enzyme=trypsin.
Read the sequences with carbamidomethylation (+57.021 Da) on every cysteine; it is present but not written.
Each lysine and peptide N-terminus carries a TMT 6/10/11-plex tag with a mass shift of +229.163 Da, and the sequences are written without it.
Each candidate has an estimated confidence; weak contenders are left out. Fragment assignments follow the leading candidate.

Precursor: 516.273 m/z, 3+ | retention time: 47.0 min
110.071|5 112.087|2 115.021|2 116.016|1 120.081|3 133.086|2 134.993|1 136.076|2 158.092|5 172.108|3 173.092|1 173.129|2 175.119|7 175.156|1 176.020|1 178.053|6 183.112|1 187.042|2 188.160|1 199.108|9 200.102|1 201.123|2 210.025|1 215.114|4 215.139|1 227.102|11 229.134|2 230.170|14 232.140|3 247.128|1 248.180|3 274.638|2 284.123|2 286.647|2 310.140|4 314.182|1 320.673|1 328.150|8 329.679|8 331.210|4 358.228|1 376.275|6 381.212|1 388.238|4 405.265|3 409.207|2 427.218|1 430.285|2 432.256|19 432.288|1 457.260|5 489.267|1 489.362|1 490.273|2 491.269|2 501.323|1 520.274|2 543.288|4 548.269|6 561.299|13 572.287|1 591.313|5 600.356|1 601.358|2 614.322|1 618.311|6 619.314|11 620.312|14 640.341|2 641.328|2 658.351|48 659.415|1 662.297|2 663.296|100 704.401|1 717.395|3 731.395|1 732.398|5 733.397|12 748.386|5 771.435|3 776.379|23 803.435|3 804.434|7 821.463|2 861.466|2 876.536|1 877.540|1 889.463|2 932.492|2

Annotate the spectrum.
y1: 175.119
y2: 232.140
y3: 331.210
y4: 432.256
y5: 561.299
y6: 658.351
y6++: 329.679
y7: 771.435
b2: 388.238
b3: 548.269
b4: 663.296
b5: 776.379
b6: 889.463
y1-NH3: 158.092
y2-NH3: 215.114
y3-NH3: 314.182
y5-H2O: 543.288
y6-H2O: 640.341
y6-NH3: 641.328
y6-H2O++: 320.673
y9-H2O++: 491.269
a3: 520.274
a5: 748.386
a6: 861.466
TV-CO internal: 173.129
TV-H2O internal: 183.112
PE-CO internal: 199.108
TV internal: 201.123
PE internal: 227.102
PET-H2O internal: 310.140
PET internal: 328.150
PETV internal: 427.218
R-NH3 immonium: 112.087
tag ion: 230.170

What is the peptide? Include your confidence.
TGCDLLPETVGR 0.99

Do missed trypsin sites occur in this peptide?
None.

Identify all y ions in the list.
y1, y2, y3, y4, y5, y6 and y7.